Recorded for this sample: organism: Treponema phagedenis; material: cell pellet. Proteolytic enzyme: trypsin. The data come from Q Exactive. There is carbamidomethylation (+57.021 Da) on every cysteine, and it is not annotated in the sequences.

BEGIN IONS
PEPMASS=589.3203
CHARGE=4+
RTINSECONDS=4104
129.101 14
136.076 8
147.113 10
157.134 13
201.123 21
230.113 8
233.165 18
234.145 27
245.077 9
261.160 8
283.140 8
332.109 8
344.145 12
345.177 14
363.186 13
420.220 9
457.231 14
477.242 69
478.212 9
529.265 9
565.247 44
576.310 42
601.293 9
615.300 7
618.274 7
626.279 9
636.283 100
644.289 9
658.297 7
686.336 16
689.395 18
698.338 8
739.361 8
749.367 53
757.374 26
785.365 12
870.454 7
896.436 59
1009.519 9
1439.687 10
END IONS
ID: ALNDAGISPDKIDEILLVGGSTR, 60%
Measured neutral mass: 2353.252 Da
Annotation:
477.242	y5
576.310	y6
689.395	y7
157.134	a2
420.220	y4
698.338	int. PDKIDE
Probably mixed in: VEDISAAALFLASDESK (3+), giving y1 147.113, y2 234.145, b3 344.145, y3 363.186, b4 457.231, y4 478.212, y5 565.247, b6 615.300, y6 636.283, b7 686.336, y7 749.367, b8 757.374, b9 870.454, y8 896.436, y9 1009.519